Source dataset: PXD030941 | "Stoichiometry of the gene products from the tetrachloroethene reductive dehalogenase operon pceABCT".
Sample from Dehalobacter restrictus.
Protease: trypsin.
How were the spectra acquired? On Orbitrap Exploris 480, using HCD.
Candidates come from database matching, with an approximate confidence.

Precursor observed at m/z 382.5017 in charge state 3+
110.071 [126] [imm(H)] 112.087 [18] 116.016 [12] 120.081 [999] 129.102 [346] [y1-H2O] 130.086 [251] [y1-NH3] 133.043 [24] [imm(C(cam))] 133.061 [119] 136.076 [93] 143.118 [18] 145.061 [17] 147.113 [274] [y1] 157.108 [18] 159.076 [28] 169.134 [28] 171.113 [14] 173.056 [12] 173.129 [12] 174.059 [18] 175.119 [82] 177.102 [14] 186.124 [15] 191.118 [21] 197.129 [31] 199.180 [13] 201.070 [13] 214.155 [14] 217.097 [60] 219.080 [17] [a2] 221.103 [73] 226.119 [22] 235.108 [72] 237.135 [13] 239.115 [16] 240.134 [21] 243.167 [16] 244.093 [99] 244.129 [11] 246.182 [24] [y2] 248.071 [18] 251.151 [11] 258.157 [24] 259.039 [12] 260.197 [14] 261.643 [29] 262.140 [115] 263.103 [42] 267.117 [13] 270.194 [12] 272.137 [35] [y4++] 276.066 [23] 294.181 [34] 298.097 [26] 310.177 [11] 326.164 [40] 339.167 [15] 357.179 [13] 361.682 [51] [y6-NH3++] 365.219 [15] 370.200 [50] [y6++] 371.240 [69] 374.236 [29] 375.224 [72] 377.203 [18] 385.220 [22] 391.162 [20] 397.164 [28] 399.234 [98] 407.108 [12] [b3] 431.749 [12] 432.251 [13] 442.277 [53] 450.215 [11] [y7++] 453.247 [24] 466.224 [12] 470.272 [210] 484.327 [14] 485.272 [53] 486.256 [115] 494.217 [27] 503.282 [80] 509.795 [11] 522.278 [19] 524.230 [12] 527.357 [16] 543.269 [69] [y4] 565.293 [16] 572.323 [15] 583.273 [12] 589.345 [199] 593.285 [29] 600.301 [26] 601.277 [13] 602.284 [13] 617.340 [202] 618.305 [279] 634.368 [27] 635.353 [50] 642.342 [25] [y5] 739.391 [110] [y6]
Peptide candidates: {"MDC[Carbamidomethyl]PVC[Carbamidomethyl]HVK": 0.99}
Modifications: carbamidomethylation on C3 and carbamidomethylation on C6; Explained intensity: 25%; Taxon: Dehalobacter restrictus; Stretches of unproven order: M1-D2, C6-H7